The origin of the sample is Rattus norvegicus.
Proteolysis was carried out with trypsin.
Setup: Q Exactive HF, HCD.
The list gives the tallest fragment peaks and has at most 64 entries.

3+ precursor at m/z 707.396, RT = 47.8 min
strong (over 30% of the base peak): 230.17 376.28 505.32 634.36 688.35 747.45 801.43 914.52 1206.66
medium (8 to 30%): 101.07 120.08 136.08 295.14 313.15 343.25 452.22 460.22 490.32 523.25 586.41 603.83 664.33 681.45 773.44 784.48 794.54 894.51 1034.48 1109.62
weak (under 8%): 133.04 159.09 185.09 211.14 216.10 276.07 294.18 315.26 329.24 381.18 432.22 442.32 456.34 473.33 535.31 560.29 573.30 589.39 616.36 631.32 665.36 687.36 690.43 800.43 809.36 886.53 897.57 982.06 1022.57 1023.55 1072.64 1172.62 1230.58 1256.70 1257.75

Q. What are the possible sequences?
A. (tmt)-EGGSAGLIPSQFLEEK(tmt) (0.99)

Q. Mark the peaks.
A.
mz,ion
101.07,Imm-Q
120.08,Imm-F
185.09,int(PS)
211.14,int(IP)
216.10,int(SQ)
230.17,intact tag
295.14,int(PSQ-H2O)
313.15,int(PSQ)
376.28,y1
460.22,int(PSQF)
505.32,y2
560.29,b4
573.30,int(PSQFL)
603.83,y8^2
616.36,y3-H2O
631.32,b5
634.36,y3
688.35,b6
747.45,y4
773.44,a7
801.43,b7
894.51,y5
914.52,b8
1022.57,y6
1206.66,y8